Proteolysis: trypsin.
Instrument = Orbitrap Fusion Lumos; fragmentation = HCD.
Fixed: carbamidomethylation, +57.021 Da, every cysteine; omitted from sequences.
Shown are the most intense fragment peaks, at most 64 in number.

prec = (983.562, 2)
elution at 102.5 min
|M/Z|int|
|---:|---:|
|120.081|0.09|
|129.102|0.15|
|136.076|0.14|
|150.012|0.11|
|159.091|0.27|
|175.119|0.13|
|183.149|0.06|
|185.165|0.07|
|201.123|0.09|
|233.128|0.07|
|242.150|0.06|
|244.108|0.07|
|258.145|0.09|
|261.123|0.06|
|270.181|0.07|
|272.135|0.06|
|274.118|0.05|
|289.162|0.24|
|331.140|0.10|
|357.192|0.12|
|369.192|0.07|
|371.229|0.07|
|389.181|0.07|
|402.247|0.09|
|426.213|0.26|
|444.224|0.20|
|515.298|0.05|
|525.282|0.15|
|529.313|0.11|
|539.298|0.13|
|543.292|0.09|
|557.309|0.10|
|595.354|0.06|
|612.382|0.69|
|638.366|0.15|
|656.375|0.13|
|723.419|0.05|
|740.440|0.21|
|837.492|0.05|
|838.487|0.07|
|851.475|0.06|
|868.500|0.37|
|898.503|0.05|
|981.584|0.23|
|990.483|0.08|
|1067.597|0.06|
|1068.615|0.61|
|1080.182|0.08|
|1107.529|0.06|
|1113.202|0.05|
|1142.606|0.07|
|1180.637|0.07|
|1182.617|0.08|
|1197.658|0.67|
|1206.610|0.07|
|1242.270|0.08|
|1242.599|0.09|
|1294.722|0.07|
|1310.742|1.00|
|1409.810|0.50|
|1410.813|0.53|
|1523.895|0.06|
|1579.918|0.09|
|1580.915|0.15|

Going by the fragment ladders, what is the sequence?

The neutral mass calculated from the precursor m/z 983.562 and charge 2+ is 1965.109 Da.

y ions: C-terminus first, starting mass water plus a proton (19.018):
y1 175.119: +156.101 = R
y2 289.162: +114.043 = N
y3 402.247: +113.085 = L/I
y5 612.382: +210.135 = a gap that fits L/I + P (order open)
y6 740.440: +128.058 = Q
y7 868.500: +128.060 = Q
y8 981.584: +113.084 = L/I
y9 1068.615: +87.031 = S
y10 1197.658: +129.043 = E
y11 1310.742: +113.084 = L/I
y12 1409.810: +99.068 = V
y14 1579.918: +170.108 = a gap that fits A + V, or G + L/I (order open)
Last y ion to MH+: 386.20 = a stretch that the mass alone does not identify

b fragments, read from the N-terminus, starting with one proton (1.007):
b2 201.123: +200.116 = a gap that fits L/I + S, or T + V (order open)
b4 444.224: +243.101 = a gap that fits D + Q, or E + N, or G + W (order open)
b5 557.309: +113.085 = L/I
b6 656.375: +99.066 = V
b8 898.503: +242.128 = a gap that fits E + L/I, or K + N (order open)

From b 201.123, y 1579.918 and the neutral mass: 186.08 = W
From b 444.224, y 1579.918 and the neutral mass: 57.02 = G

So far the sequence reads [gap 200.116]WGLVLESLQQ[gap 210.135]LNR, with masses in place of the unread parts. L stands for leucine or isoleucine, which have the same mass.

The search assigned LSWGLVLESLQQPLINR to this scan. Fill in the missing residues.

- LS: calculated 200.116, observed 200.116
- PL: calculated 210.137, observed 210.135
The whole peptide comes to 1965.105 Da, against 1965.109 measured.

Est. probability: 99%
Identified fragments: 175.119 y1; 289.162 y2; 402.247 y3; 612.382 y5; 740.440 y6; 868.500 y7; 981.584 y8; 1068.615 y9; 1197.658 y10; 1310.742 y11; 1409.810 y12; 1579.918 y14; 201.123 b2; 444.224 b4; 557.309 b5; 656.375 b6; 898.503 b8; 272.135 y2-NH3; 595.354 y5-NH3; 723.419 y6-NH3; 851.475 y7-NH3; 1180.637 y10-NH3; 369.192 b3-H2O; 426.213 b4-H2O; 539.298 b5-H2O; 638.366 b6-H2O; 529.313 a5; 242.150 int(LQ); 244.108 int(WG); 270.181 int(GLV); 274.118 int(SW); 331.140 int(SWG); 357.192 int(WGL); 159.091 immonium W; 1410.813 y12 isotope; 1580.915 y14 isotope